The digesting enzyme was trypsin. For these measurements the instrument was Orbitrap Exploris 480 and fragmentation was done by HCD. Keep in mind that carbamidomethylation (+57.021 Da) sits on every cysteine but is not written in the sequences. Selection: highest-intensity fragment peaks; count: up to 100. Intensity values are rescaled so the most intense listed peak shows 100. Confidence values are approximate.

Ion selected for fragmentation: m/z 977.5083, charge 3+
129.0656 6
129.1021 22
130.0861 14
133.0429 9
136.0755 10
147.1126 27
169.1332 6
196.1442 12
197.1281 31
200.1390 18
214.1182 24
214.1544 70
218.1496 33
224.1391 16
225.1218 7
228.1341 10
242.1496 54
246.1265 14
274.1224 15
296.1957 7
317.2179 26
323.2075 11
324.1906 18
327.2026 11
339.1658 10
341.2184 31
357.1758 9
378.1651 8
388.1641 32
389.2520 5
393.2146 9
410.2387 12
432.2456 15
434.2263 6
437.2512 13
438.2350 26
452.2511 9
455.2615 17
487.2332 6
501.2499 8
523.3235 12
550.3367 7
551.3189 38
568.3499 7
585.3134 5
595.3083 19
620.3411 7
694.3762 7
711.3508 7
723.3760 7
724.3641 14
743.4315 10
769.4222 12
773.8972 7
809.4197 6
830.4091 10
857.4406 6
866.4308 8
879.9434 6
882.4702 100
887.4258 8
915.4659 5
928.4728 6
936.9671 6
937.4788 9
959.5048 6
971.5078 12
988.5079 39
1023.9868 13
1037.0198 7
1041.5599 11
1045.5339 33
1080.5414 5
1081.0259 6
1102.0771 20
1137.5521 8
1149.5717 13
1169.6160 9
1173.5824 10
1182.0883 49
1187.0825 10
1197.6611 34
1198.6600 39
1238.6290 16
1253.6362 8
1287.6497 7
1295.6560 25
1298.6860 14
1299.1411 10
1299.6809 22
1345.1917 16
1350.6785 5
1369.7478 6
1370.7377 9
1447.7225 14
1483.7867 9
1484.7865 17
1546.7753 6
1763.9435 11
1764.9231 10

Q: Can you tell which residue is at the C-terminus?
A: Lysine, written K.

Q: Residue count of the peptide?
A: Peptide length = 25 residues.

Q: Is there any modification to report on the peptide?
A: No reportable modification.

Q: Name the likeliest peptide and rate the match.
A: QLVNICINPDPEKRPDIAYVYDVAK (high)

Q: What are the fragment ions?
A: 129.10 (y1-H2O) | 130.09 (y1-NH3) | 133.04 (imm. C(cam)) | 136.08 (imm. Y) | 147.11 (y1) | 200.14 (y2-H2O) | 214.12 (int. VN) | 214.15 (a2) | 218.15 (y2) | 224.14 (b2-H2O) | 225.12 (b2-NH3) | 228.13 (int. NI) | 242.15 (b2) | 246.13 (int. IC-CO) | 274.12 (int. IC) | 317.22 (y3) | 323.21 (b3-H2O) | 324.19 (b3-NH3) | 327.20 (int. LVN) | 341.22 (b3) | 378.17 (int. VYD) | 388.16 (int. NIC) | 432.25 (y4) | 437.25 (b4-H2O) | 438.24 (b4-NH3) | 455.26 (b4) | 487.23 (int. VNIC) | 501.25 (int. NICI) | 550.34 (b5-H2O) | 551.32 (b5-NH3) | 568.35 (b5) | 595.31 (y5) | 694.38 (y6) | 711.35 (b6-NH3) | 723.38 (int. PDPEKR) | 769.42 (y13(2+)) | 857.44 (y7) | 882.47 (y15(2+)) | 928.47 (y8) | 936.97 (b16-NH3(2+)) | 971.51 (parent-H2O(3+)) | 988.51 (y17(2+)) | 1037.02 (y18-NH3(2+)) | 1041.56 (y9) | 1045.53 (y18(2+)) | 1102.08 (y19(2+)) | 1149.57 (b10-H2O) | 1173.58 (y20-NH3(2+)) | 1182.09 (y20(2+)) | 1238.63 (y21(2+)) | 1253.64 (y11) | 1295.66 (y22(2+)) | 1299.14 (b22-NH3(2+)) | 1345.19 (y23(2+)) | 1763.94 (y15)
Likely interfering peptide: TPASINATPANINLADLTR, 2+, precursor 977.02. Ions: 357.18 (b4) | 389.25 (y3) | 1197.66 (y11) | 1369.75 (y13) | 1483.79 (y14)